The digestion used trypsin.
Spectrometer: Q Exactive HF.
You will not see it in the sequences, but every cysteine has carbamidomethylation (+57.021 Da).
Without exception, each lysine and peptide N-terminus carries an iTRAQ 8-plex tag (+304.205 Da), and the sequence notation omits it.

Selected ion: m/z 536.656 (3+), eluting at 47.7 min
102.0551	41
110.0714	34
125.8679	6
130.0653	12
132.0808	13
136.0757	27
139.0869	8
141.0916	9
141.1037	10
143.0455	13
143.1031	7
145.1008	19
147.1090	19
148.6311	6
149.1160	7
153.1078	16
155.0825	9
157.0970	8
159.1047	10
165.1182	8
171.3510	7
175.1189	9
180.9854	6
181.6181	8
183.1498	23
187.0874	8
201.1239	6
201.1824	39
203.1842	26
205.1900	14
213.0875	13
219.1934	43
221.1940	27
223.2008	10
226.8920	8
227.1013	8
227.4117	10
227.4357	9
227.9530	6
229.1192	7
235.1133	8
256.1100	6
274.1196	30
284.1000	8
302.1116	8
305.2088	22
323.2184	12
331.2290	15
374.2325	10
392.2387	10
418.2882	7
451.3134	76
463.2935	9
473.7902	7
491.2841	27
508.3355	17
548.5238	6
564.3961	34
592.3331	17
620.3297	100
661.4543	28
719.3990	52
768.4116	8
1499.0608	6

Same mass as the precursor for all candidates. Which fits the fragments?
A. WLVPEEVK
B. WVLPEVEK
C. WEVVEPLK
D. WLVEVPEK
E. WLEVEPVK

Answer: C

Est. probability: 0.95
Peaks accounted for:
imm E 102.0551
whole tag 305.2088
y3^2 331.2290
y1 451.3134
a1 463.2935
b1 491.2841
y2 564.3961
a2 592.3331
b2 620.3297
y3 661.4543
b3 719.3990